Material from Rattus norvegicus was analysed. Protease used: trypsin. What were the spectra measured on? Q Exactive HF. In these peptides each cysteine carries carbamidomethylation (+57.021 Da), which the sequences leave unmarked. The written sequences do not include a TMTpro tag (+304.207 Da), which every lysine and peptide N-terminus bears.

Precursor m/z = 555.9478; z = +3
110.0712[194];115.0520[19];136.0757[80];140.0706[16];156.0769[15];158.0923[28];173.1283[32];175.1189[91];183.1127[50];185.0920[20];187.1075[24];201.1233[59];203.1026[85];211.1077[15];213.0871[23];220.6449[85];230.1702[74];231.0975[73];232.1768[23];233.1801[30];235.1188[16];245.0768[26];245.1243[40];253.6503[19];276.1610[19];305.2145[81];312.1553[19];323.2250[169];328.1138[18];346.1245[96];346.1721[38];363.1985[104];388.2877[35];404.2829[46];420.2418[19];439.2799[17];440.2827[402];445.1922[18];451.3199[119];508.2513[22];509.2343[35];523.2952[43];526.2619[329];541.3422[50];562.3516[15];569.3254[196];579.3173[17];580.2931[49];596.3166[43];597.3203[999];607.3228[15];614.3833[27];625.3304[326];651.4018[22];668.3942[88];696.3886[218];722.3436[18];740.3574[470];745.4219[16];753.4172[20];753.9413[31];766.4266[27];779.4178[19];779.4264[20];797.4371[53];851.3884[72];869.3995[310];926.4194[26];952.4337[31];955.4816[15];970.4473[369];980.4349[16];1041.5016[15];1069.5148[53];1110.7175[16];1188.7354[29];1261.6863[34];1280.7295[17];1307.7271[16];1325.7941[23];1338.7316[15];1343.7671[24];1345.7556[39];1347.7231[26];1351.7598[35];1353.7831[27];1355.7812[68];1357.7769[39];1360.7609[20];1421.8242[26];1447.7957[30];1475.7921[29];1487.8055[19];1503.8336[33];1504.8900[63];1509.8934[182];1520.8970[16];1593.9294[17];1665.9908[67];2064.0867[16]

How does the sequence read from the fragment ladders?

Neutral precursor mass: 1664.822 Da, from m/z 555.9478 at charge 3+.

y ions: C-terminus first, starting mass water plus a proton (19.018):
y1 175.1189: +156.1011 = R
y3 363.1985: +188.0796 = a gap that fits G + M, or S + T (order open)
y4 526.2619: +163.0634 = Y
y5 625.3304: +99.0685 = V
y6 740.3574: +115.0270 = D
y7 869.3995: +129.0421 = E
y8 970.4473: +101.0478 = T
y9 1069.5148: +99.0675 = V
Going from the last y ion to the whole peptide (MH+): 596.31 = a gap that fits E + Y, after taking off the terminal +304.21 (order open)

b series | from N-terminus | start H+ (1.007):
b2 597.3203: +596.3130 = a gap that fits E + Y, after taking off the terminal +304.21 (order open)
b3 696.3886: +99.0683 = V
b4 797.4371: +101.0485 = T
b6 1041.5016: +244.0645 = a gap that fits D + E (order open)

That gives {596.3130}VTEDVY{188.0796}R; these steps do not settle the rest.

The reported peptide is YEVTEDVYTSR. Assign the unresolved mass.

(tmtpro)-YE accounts for the 596.3130 gap (calc. 596.313).
TS accounts for the 188.0796 gap (calc. 188.080).
Whole peptide: calculated 1664.822 Da, measured 1664.822.

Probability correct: 0.99
Fragment ions:
136.0757  immonium Y
158.0923  y1-NH3
173.1283  internal VT-CO
175.1189  y1
183.1127  internal VT-H2O
201.1233  internal VT
203.1026  internal TE-CO
213.0871  internal TE-H2O
231.0975  internal TE
245.0768  internal ED
245.1243  y2-NH3
305.2145  tag ion
328.1138  internal TED-H2O
346.1245  internal TED
346.1721  y3-NH3
363.1985  y3
440.2827  a1
445.1922  internal VTED
508.2513  y4-H2O
509.2343  y4-NH3
526.2619  y4
569.3254  a2
597.3203  b2
607.3228  y5-H2O
625.3304  y5
668.3942  a3
696.3886  b3
722.3436  y6-H2O
740.3574  y6
779.4264  b4-H2O
797.4371  b4
851.3884  y7-H2O
869.3995  y7
952.4337  y8-H2O
970.4473  y8
1041.5016  b6
1069.5148  y9